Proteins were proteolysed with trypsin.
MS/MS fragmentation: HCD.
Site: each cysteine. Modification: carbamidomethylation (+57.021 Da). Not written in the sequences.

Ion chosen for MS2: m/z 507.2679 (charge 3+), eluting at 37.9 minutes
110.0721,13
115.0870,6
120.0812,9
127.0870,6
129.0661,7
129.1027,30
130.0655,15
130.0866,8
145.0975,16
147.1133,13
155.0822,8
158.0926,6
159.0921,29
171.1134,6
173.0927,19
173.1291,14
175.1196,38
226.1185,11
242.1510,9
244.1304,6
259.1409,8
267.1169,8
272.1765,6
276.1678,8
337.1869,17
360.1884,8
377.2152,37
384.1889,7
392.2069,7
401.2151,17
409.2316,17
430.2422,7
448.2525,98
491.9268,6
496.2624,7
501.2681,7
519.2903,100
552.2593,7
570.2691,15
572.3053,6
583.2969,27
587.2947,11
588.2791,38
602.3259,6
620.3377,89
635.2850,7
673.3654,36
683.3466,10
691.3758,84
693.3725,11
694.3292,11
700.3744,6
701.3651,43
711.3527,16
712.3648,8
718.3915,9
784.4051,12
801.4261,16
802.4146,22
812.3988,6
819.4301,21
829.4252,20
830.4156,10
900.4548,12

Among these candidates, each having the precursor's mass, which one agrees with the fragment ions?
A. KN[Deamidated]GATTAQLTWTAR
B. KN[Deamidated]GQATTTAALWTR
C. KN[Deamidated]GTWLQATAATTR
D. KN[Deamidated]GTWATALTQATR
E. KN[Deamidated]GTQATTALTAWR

C - KN[Deamidated]GTWLQATAATTR. Matched b and y ions stand at 3 for A, 3 for B, 13 for C, 5 for D and 2 for E.

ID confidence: firm
Labelled peaks:
  145.0975 internal AT-CO
  155.0822 internal AT-H2O
  158.0926 y1-NH3
  159.0921 imm. W
  173.0927 internal AT
  175.1196 y1
  226.1185 b2-H2O
  242.1510 internal LQ
  244.1304 b2
  259.1409 y2-NH3
  276.1678 y2
  337.1869 y7-H2O++
  360.1884 y3-NH3
  377.2152 y3
  384.1889 b4-H2O
  401.2151 y8-H2O++
  430.2422 y4-H2O
  448.2525 y4
  501.2681 parent-H2O+++
  519.2903 y5
  570.2691 b5-H2O
  588.2791 b5
  602.3259 y6-H2O
  620.3377 y6
  673.3654 y7-H2O
  683.3466 b6-H2O
  691.3758 y7
  701.3651 b6
  801.4261 y8-H2O
  802.4146 y8-NH3
  812.3988 b7-NH3
  819.4301 y8
  829.4252 b7
  900.4548 b8